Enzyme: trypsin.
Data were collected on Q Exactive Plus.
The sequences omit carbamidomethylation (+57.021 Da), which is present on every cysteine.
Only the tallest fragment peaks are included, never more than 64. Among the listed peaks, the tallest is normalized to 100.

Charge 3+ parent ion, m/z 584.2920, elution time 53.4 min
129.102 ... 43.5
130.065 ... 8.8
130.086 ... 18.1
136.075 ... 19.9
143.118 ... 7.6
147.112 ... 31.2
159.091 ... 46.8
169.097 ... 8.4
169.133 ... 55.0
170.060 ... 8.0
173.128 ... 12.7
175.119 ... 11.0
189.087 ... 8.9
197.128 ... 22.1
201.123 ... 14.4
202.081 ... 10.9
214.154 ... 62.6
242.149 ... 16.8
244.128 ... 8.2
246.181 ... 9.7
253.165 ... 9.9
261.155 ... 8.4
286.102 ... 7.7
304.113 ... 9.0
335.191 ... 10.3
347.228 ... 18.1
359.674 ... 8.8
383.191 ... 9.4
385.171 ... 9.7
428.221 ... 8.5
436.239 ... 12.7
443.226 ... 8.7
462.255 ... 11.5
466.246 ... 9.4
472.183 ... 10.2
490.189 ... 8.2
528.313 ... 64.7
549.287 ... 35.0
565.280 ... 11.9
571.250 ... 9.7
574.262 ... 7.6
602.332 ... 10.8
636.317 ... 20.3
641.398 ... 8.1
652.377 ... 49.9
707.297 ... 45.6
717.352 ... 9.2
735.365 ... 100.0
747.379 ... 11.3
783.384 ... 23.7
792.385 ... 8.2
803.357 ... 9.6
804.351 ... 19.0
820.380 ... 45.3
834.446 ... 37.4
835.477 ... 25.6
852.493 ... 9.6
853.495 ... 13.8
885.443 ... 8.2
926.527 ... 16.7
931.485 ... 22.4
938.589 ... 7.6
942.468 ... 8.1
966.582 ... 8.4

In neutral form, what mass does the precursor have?
Neutral mass: 1749.854 Da; formula: (m/z − 1.00728) × 3.

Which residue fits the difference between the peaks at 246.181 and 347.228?
A gap of 101.047 fits threonine (T), residue mass 101.048.

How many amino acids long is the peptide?
The peptide is 15 residues long.

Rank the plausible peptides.
NSDKFDLPVWSDTVK
Confidence in the match: almost certain

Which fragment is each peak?
ion	m/z
y1-H2O+	129.102
y1-NH3+	130.086
y1+	147.112
W immonium	159.091
internal PV-CO	169.133
internal TV-CO	173.128
internal PV	197.128
internal TV	201.123
b2+	202.081
internal DK	244.128
y2+	246.181
internal SDT-H2O	286.102
internal SDT	304.113
y3+	347.228
y6-NH3++	359.674
y4+	462.255
y8++	466.246
internal WSDT	490.189
y5+	549.287
b5-H2O+	574.262
b6+	707.297
y6-H2O+	717.352
y6+	735.365
a7+	792.385
b7-NH3+	803.357
b7+	820.380
y8+	931.485
Likely interfering peptide: LRPAVDISLFAETSTK (3+, m/z 583.32): y3+ 335.191, y4+ 436.239, y5+ 565.280, y6+ 636.317, b6+ 652.377, y7+ 783.384, b8+ 852.493